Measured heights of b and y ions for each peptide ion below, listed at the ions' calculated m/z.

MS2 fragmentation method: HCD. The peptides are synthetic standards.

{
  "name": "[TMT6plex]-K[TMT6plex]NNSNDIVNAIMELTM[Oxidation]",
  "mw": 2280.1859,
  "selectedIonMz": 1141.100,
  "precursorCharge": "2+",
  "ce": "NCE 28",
  "mz": [166.053, 267.101, 380.185, 509.228, 640.268, 672.388, 729.409, 753.352, 764.928, 821.470, 886.990, 951.511, 1008.053, 1058.577, 1131.616, 1244.700, 1343.768, 1528.848, 1641.932],
  "ab": [7, 21, 10, 3, 14, 7, 7, 3, 34, 52, 31, 100, 72, 38, 10, 3, 7, 3, 7],
  "annotation": ["y1", "y2", "y3", "y4", "y5", "b8^2+", "b9^2+", "y6", "b10^2+", "b11^2+", "b12^2+", "b13^2+", "b14^2+", "b15^2+", "b6", "b7", "b8", "b10", "b11"]
}

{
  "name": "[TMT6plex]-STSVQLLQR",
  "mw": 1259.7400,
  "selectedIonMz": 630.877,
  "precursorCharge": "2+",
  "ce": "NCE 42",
  "mz": [175.119, 303.178, 317.202, 416.262, 418.250, 505.282, 529.346, 604.350, 657.404, 732.409, 756.473, 843.505, 845.493, 944.552, 958.577],
  "ab": [100, 14, 23, 10, 14, 54, 8, 61, 7, 96, 6, 9, 33, 11, 7],
  "annotation": ["y1", "y2", "b1", "y3", "b2", "b3", "y4", "b4", "y5", "b5", "y6", "y7", "b6", "y8", "b7"]
}

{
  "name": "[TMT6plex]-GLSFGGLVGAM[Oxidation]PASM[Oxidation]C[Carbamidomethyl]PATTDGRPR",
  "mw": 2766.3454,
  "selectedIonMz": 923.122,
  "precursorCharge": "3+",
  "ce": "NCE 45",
  "mz": [175.119, 243.151, 272.172, 287.192, 300.664, 400.276, 401.712, 428.273, 485.294, 485.757, 487.308, 565.772, 634.376, 691.398, 701.369, 748.419, 802.417, 861.503, 873.454, 960.572, 970.506, 1017.593, 1088.630],
  "ab": [18, 23, 27, 19, 2, 17, 3, 2, 26, 10, 24, 3, 9, 17, 3, 100, 3, 65, 2, 15, 5, 26, 16],
  "annotation": ["y1", "y4^2+", "y2", "b1", "y5^2+", "b2", "y7^2+", "y3", "y4", "y9^2+", "b3", "y10^2+", "b4", "b5", "y6", "b6", "y7", "b7", "y8", "b8", "y9", "b9", "b10"]
}

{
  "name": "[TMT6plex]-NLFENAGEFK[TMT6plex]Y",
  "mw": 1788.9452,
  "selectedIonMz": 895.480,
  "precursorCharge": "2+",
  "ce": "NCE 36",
  "mz": [344.213, 457.297, 539.339, 604.366, 686.407, 733.408, 804.943, 815.450, 847.451, 872.472, 918.488, 943.509, 975.510, 1057.552, 1104.552, 1186.594, 1251.621, 1333.663, 1446.747],
  "ab": [100, 74, 43, 53, 52, 54, 26, 15, 60, 59, 35, 38, 19, 43, 42, 34, 21, 34, 19],
  "annotation": ["b1", "b2", "y2", "b3", "y3", "b4", "b10^2+", "y4", "b5", "y5", "b6", "y6", "b7", "y7", "b8", "y8", "b9", "y9", "y10"]
}

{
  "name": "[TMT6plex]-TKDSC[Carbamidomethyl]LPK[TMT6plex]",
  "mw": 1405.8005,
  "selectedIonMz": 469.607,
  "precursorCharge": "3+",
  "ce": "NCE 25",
  "mz": [237.168, 287.674, 293.710, 331.190, 376.276, 411.205, 459.313, 467.747, 473.328, 574.340, 586.413, 661.372, 746.443, 821.402, 934.487],
  "ab": [29, 2, 3, 2, 7, 9, 5, 8, 100, 7, 8, 5, 3, 11, 9],
  "annotation": ["y2^2+", "b3^2+", "y3^2+", "b4^2+", "y1", "b5^2+", "b2", "b6^2+", "y2", "b3", "y3", "b4", "y4", "b5", "b6"]
}

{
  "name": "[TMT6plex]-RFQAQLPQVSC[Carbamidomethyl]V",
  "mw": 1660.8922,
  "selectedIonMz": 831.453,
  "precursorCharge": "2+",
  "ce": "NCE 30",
  "mz": [278.117, 365.149, 386.271, 464.217, 487.293, 533.340, 535.819, 592.276, 599.848, 649.383, 661.398, 689.329, 692.899, 732.435, 772.914, 802.413, 860.494, 930.471, 973.578, 1001.508, 1198.689, 1297.758, 1384.790],
  "ab": [29, 16, 6, 7, 17, 2, 11, 2, 100, 70, 7, 63, 47, 7, 31, 11, 25, 1, 87, 1, 27, 27, 16],
  "annotation": ["y2", "y3", "b1", "y4", "b6^2+", "b2", "b7^2+", "y5", "b8^2+", "b9^2+", "b3", "y6", "b10^2+", "b4", "b11^2+", "y7", "b5", "y8", "b6", "y9", "b8", "b9", "b10"]
}

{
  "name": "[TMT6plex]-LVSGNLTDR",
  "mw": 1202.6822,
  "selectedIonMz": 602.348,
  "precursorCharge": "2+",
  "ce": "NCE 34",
  "mz": [175.119, 290.146, 343.254, 391.194, 442.323, 504.278, 529.355, 586.376, 618.321, 675.342, 700.419, 762.374, 813.503, 861.442, 914.551, 1029.578],
  "ab": [100, 3, 48, 3, 28, 3, 13, 8, 2, 7, 40, 28, 20, 43, 9, 44],
  "annotation": ["y1", "y2", "b1", "y3", "b2", "y4", "b3", "b4", "y5", "y6", "b5", "y7", "b6", "y8", "b7", "b8"]
}

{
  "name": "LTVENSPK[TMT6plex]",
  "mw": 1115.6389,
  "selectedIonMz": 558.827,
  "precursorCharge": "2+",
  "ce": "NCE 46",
  "mz": [215.139, 376.276, 473.328, 560.361, 674.403, 803.446],
  "ab": [23, 45, 100, 20, 14, 8],
  "annotation": ["b2", "y1", "y2", "y3", "y4", "y5"]
}

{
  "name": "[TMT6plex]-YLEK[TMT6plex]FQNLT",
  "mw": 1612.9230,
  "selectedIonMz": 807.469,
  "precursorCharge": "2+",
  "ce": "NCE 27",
  "mz": [393.234, 496.813, 506.318, 570.347, 634.376, 635.360, 691.398, 747.940, 979.577, 992.618, 1108.620, 1139.687, 1221.704, 1267.745],
  "ab": [8, 6, 5, 6, 23, 9, 57, 100, 7, 3, 6, 3, 9, 2],
  "annotation": ["b1", "b4^2+", "b2", "b5^2+", "b6^2+", "b3", "b7^2+", "b8^2+", "y6", "b4", "y7", "b5", "y8", "b6"]
}

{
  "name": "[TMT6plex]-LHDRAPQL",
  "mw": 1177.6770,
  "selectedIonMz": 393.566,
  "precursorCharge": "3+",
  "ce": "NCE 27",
  "mz": [132.102, 240.660, 260.160, 343.254, 357.213, 376.224, 411.743, 460.269, 480.313, 524.298, 595.340, 699.378],
  "ab": [23, 13, 1, 12, 2, 36, 70, 18, 2, 100, 5, 4],
  "annotation": ["y1", "b2^2+", "y2", "b1", "y3", "b4^2+", "b5^2+", "b6^2+", "b2", "b7^2+", "b3", "y6"]
}

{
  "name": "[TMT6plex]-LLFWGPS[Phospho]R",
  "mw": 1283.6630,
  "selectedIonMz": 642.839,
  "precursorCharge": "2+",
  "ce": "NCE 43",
  "mz": [175.119, 343.254, 456.338, 603.407, 789.486, 846.508],
  "ab": [28, 98, 100, 69, 17, 23],
  "annotation": ["y1", "b1", "b2", "b3", "b4", "b5"]
}